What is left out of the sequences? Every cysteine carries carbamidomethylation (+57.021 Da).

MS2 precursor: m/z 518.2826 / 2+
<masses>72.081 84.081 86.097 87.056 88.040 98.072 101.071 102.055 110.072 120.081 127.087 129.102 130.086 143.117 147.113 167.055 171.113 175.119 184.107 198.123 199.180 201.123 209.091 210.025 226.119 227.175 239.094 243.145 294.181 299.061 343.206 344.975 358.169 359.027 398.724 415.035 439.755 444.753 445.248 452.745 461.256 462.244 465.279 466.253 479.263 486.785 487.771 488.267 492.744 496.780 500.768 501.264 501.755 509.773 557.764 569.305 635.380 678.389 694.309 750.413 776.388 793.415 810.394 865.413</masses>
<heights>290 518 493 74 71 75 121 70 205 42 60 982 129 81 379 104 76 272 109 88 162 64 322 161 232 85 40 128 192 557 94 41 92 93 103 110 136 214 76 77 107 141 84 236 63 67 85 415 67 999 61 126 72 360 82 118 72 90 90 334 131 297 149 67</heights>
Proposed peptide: NKDNVK(carb)FK (probable)
Chemical formula: C45H74N14O14; Share of listed intensity explained: 37%; Backbone bonds with an ion: 6 of 7; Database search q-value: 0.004; Protein match: Large ribosomal subunit protein eL38 (RPL38, P63173); Residues: 28-35; Residues the ladder does not order: N4-V5
Peak assignments: 147.113 = y1, 294.181 = y2, 465.279 = y3, 678.389 = y5, 793.415 = y6, 461.256 = y7(2+), 243.145 = b2, 358.169 = b3, 129.102 = y1-H2O, 130.086 = y1-NH3, 776.388 = y6-NH3, 452.745 = y7-NH3(2+), 226.119 = b2-NH3, 87.056 = a1, 509.773 = precursor-NH3(2+), 72.081 = immonium V, 84.081 = immonium K-NH3, 88.040 = immonium D, 120.081 = immonium F

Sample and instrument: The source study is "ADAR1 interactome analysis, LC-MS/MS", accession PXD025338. The biological source of the sample is Homo sapiens. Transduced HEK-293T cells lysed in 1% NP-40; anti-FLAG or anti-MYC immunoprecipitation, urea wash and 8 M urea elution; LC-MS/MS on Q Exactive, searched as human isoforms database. The sample: strain: HEK-293T; material: cells. Protease used: trypsin. The fragmentation method was HCD, and the measurements were made on Q Exactive.